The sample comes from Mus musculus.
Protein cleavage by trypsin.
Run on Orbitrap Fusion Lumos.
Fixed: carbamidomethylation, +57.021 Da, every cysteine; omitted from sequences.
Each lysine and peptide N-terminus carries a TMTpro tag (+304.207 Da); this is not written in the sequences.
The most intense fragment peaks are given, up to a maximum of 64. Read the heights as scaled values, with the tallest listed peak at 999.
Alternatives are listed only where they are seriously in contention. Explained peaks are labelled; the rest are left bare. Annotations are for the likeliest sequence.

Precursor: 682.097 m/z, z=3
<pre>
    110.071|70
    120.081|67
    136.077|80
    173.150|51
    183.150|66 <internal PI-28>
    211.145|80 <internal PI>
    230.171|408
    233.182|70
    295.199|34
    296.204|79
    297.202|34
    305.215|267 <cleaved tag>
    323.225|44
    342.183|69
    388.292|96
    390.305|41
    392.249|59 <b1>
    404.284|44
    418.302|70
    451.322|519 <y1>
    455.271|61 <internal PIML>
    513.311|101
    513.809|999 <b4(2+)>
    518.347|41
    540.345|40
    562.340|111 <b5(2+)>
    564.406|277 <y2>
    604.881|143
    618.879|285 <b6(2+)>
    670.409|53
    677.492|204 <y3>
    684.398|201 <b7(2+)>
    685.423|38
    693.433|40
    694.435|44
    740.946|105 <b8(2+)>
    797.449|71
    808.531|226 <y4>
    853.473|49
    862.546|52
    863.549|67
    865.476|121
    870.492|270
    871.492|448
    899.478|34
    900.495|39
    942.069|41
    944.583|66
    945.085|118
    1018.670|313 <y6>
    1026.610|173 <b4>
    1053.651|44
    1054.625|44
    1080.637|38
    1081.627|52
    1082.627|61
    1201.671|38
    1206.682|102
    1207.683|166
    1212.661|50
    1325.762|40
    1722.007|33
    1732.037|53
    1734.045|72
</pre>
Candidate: SKSDPIMLLK 0.99
PTMs: only the fixed ones; Elemental formula: C74[13C]21H165N15[15N]6O24S; Calculated mass: 2043.2584 Da; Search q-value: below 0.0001; Species: Mus musculus; Observed mass: 2043.269 Da; Order not shown by the fragments: K2-D4